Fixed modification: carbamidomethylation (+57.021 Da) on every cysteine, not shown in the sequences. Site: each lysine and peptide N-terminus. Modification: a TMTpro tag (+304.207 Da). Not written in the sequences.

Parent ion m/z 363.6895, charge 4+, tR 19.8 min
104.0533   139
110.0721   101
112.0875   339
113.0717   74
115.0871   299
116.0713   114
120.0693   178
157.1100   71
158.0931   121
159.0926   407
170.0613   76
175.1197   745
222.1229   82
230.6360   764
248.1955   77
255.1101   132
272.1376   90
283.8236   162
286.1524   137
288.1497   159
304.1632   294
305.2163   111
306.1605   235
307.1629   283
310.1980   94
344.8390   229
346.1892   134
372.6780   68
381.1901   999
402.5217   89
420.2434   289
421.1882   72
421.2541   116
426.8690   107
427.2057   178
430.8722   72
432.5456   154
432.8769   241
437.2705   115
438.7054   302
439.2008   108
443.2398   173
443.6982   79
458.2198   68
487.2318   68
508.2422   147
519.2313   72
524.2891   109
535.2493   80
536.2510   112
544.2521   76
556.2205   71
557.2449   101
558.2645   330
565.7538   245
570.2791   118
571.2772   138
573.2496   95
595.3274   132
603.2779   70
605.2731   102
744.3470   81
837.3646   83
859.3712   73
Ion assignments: 175.1197 is y1 +R, 304.1632 is y2 +E, 230.6360 is y3 2+ +R, 288.1497 is y4 2+ +D, 381.1901 is y5 2+ +W, 438.7054 is y6 2+ +D, 344.8390 is y7 3+ +R, 420.2434 is b1 +D, 346.1892 is b3 2+ +RD, 157.1100 is y1-H2O, 158.0931 is y1-NH3, 286.1524 is y2-H2O, 443.2398 is y3-NH3, 222.1229 is y3-NH3 2+, 558.2645 is y4-NH3, 744.3470 is y5-NH3, 372.6780 is y5-NH3 2+, 859.3712 is y6-NH3, 508.2422 is y7-NH3 2+, 272.1376 is internal RD, 458.2198 is internal RDW, 112.0875 is immonium R-NH3, 159.0926 is immonium W, 305.2163 is cleaved tag
Suggested sequence: DRDWDRER, probability 99%
Modifications: only the fixed ones | Molecular formula: C54[13C]7H95N19[15N]2O20 | Monoisotopic mass: 1450.7238 Da | Matched intensity: 56% | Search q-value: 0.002 | Taxon: Mus musculus | Residues whose order the peaks leave open: none

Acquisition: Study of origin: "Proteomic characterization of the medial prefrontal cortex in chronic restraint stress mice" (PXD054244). Species: Mus musculus. Recorded for this sample: material: medial prefrontal cortex. Proteins were digested with trypsin. Recorded on Orbitrap Fusion Lumos.